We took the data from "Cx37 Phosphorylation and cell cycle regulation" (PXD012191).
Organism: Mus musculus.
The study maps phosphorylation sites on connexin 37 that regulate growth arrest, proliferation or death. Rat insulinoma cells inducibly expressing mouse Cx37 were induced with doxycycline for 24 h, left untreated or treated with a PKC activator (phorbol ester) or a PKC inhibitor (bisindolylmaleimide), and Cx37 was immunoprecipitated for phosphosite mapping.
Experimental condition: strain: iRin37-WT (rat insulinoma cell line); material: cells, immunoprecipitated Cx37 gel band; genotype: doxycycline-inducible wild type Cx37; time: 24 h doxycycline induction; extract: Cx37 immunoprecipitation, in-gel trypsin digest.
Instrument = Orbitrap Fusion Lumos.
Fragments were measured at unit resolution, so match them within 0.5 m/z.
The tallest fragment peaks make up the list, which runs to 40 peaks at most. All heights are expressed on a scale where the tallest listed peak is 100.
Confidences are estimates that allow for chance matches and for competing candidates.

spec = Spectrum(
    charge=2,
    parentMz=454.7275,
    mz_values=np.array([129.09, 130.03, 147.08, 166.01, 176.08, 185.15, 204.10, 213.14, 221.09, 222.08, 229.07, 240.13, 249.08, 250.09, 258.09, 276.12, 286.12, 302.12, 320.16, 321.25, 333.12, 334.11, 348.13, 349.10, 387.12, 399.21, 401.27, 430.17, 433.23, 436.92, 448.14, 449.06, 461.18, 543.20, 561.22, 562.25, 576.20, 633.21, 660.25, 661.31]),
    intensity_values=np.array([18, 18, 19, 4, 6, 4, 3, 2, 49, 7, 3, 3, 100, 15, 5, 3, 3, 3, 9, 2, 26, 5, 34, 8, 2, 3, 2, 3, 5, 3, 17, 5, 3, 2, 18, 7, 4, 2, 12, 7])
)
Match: (-17.03)-QHVIDGEK
Match probability: 0.99
Molecular formula: C39H61N11O14; Calculated monoisotopic mass: 907.4399 Da; Protein: Proliferation-associated protein 2G4 (Pa2g4, P50580); Residues whose order the peaks leave open: none
Peak assignments: y(1)-H2O (129.09), y(1)-NH3 (130.03), y(1) (147.08), a(2) (221.09), b(2) (249.08), y(2)-H2O (258.09), y(2) (276.12), a(3) (320.16), y(3) (333.12), b(3) (348.13), y(7) 2+ (399.21), y(4)-H2O (430.17), a(4) (433.23), y(4) (448.14), y(4) isotope (449.06), b(4) (461.18), y(5)-H2O (543.20), y(5) (561.22), y(5) isotope (562.25), b(5) (576.20), b(6) (633.21), y(6) (660.25), y(6) isotope (661.31)